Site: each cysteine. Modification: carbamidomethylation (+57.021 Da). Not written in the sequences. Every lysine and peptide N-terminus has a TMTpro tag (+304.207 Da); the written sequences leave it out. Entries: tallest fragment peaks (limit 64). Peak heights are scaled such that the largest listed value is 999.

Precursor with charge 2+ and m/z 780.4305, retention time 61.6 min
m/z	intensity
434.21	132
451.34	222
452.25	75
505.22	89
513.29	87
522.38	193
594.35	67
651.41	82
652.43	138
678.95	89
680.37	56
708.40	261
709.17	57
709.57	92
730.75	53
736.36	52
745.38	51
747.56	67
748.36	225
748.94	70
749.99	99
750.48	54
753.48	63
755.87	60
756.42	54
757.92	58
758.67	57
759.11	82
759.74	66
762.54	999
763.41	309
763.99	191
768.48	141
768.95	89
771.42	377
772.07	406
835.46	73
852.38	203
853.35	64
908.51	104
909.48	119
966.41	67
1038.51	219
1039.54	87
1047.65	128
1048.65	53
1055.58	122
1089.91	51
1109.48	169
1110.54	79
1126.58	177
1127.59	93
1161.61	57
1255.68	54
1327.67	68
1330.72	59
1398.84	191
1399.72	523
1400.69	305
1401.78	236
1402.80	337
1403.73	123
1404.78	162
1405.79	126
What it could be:
1) EAFEQEAK | 60%
2) AEFQEEAK | 35%
More than one sequence is compatible with the scan.
Precursor neutral mass: 1558.846 Da
Matched peaks for the first candidate: b1 (434.21), y1 (451.34), y1 M+1 (452.25), b2 (505.22), y2 (522.38), y3 (651.41), b3 (652.43), a4 (753.48), parent-H2O^2+ (771.42), y5 (908.51), b5 (909.48), b6 (1038.51), b6 M+1 (1039.54), y6 (1055.58), b7 (1109.48), b7 M+1 (1110.54), y7 (1126.58), y7 M+1 (1127.59)

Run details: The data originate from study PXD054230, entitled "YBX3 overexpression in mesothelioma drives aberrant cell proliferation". Taxon: Homo sapiens. The protease here was trypsin. Fragmentation was carried out by CID, with Orbitrap Fusion Lumos as the instrument. Fragment tolerance: 0.5 m/z.